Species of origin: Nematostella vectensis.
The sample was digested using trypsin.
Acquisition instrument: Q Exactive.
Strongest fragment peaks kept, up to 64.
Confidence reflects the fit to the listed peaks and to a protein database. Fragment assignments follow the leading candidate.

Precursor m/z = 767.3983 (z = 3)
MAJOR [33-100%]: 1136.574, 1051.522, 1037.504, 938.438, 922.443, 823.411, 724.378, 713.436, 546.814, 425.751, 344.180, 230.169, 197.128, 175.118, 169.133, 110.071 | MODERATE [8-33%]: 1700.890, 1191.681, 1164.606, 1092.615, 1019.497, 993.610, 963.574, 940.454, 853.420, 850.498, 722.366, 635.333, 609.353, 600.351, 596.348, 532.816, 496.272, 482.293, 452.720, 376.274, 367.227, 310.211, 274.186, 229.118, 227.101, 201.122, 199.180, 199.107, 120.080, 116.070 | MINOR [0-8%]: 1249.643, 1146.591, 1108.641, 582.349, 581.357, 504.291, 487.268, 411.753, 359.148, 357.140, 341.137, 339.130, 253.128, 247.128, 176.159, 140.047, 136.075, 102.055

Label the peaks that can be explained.
175.118 y1 +R, 274.186 y2 +V, 504.291 y4 +MV, 635.333 y5 +M, 722.366 y6 +S, 823.411 y7 +T, 938.438 y8 +D, 1051.522 y9 +I, 1164.606 y10 +L, 367.227 b1 +[TMT6plex]-H, 496.272 b2 +E, 609.353 b3 +L, 724.378 b4 +D, 853.420 b5 +E, 940.454 b6 +S, 1037.504 b7 +P, 1136.574 b8 +V, 487.268 y4-NH3, 1146.591 y10-H2O, 922.443 b6-H2O, 1019.497 b7-H2O, 581.357 a3, 169.133 int PV-CO, 197.128 int PV, 201.122 int LD-CO, 229.118 int LD, 310.211 int PVL, 102.055 immonium E, 110.071 immonium H, 230.169 whole tag

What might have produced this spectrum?
[TMT6plex]-HELDESPVLIDTSMMVVR
Reliability: confident, 99%
Next best: none

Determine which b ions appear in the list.
b1, b2, b3, b4, b5, b6, b7 and b8.

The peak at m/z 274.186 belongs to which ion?
The ion y2 gives the peak at m/z 274.186; it corresponds to the last 2 residues (VR), charge 1+.

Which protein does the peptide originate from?
WD repeat-containing protein 35 (NEMVEDRAFT_v1g200609, A7RQI9), residues 242 to 259.